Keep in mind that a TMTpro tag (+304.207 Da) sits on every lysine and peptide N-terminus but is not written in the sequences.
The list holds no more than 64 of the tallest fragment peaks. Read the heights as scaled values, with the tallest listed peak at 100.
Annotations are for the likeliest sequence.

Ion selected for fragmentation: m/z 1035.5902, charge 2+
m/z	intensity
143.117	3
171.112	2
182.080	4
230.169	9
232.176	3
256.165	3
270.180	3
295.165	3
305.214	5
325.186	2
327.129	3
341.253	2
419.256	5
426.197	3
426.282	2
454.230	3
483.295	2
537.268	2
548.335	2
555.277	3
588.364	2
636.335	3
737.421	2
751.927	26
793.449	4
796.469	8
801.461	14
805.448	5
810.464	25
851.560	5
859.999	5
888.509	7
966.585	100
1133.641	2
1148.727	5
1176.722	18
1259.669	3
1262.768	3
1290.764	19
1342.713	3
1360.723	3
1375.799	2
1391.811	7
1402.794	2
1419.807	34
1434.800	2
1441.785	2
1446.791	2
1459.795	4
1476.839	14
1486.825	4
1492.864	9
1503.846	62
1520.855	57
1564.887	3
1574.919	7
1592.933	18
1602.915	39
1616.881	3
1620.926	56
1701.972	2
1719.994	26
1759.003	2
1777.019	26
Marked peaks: y(1) (182.080); y(2) (295.165); b(1) (419.256); b(2) (851.560); b(3) (966.585); b(5) (1176.722); b(6) (1290.764); b(7) (1419.807); b(8) (1520.855); b(9)++ (810.464); b(10)++ (859.999); b(11)++ (888.509); b(8)-H2O++ (751.927); b(9)-H2O++ (801.461); b(10)-NH3 (1701.972); a(5) (1148.727); a(6) (1262.768); a(7) (1391.811); a(8) (1492.864); GL-CO internal (143.117); GL internal (171.112); VVG internal (256.165); VGL internal (270.180); PLN internal (325.186); PLNE internal (454.230); KD internal (548.335); PLNET internal (555.277); whole tag (305.214)
Candidates:
* NKDPLNETVVGLY: 99%
Mods: only the fixed ones
Calculated mass: 2069.1654 Da
Explained intensity: 53%
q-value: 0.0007
Measured neutral mass: 2069.166 Da
Order not shown by the fragments: P4-L5

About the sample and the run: Species sampled: Mus musculus. Experimental condition: strain: C57BL/6J; genotype: wild type; mixed in run: ages 6, 15, 24 and 30 months. Digestion protease: trypsin. The data come from Orbitrap Fusion Lumos.